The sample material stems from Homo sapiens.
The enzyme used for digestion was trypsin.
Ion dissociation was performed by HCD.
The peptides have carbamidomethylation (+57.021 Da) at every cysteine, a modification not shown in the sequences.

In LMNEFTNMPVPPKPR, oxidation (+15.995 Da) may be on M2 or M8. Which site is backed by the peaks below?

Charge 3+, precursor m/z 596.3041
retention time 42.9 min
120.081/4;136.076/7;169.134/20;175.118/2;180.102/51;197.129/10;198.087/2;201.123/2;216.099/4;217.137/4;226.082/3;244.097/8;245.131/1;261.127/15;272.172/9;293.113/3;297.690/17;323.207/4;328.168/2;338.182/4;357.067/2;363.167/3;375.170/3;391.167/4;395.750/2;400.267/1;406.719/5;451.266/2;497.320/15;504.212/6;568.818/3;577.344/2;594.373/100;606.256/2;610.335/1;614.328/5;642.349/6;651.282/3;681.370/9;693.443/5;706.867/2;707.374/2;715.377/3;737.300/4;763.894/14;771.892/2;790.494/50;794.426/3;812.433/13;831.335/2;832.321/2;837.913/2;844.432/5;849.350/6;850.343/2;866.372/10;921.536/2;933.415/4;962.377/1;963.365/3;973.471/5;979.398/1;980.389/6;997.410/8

A fit to b2 at 261.127, y13^2 at 763.894 and b7 at 866.372 is obtained with M2 and not with M8. Result: site M2, LM(+15.99)NEFTNMPVPPKPR.

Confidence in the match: 0.99
Peak assignments: 594.373 [y5] | 790.494 [y7] | 297.690 [y5^2] | 261.127 [b2] | 497.320 [y4] | 763.894 [y13^2] | 866.372 [b7] | 197.129 [b2-64] | 272.172 [y2] | 997.410 [b8] | 849.350 [b7-17] | 642.349 [y11^2] | 504.212 [b4] | 980.389 [b8-17] | 693.443 [y6] | 216.099 [int. TN] | 323.207 [int. PPK] | 120.081 [immonium F] | 933.415 [b8-64] | 375.170 [b3] | 568.818 [y10^2] | 363.167 [int. FTN] | 651.282 [b5] | 175.118 [y1] | 707.374 [y12^2 M+1] | 328.168 [int. MPV] | 198.087 [int. TN-18] | 577.344 [y5-17] | 921.536 [y8] | 395.750 [y7^2] | 706.867 [y12^2] | 400.267 [y3] | 979.398 [b8-18]